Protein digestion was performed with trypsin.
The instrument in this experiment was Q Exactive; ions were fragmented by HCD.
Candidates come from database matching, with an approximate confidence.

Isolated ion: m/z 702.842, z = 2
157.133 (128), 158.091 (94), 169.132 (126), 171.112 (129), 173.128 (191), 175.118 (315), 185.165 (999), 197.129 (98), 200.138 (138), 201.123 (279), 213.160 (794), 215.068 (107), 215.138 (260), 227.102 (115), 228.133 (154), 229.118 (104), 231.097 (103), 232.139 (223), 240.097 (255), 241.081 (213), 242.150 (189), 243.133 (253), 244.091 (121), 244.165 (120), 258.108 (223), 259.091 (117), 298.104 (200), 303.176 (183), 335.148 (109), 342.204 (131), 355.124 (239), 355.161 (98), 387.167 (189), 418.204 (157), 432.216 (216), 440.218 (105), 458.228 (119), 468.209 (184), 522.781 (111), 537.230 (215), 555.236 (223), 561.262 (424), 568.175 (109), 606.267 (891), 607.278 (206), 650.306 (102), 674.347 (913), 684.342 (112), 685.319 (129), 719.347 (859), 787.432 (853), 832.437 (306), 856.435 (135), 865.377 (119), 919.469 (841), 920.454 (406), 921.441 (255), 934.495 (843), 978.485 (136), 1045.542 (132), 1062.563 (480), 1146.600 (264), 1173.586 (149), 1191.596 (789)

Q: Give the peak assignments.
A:
| m/z | ion |
|---|---|
| 175.12 | y1 |
| 232.14 | y2 |
| 418.20 | y4 |
| 606.27 | y6 |
| 719.35 | y7 |
| 832.44 | y8 |
| 919.47 | y9 |
| 1146.60 | y12 |
| 259.09 | b2 |
| 856.44 | b9 |
| 158.09 | y1-NH3 |
| 241.08 | b2-H2O |
| 298.10 | b3-H2O |
| 355.12 | b4-H2O |
| 468.21 | b5-H2O |
| 555.24 | b6-H2O |
| 231.10 | a2 |
| 228.13 | GGL internal |
| 244.09 | EGG internal |

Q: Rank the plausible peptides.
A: {"EEGGLSIIGMGEGR": "99%"}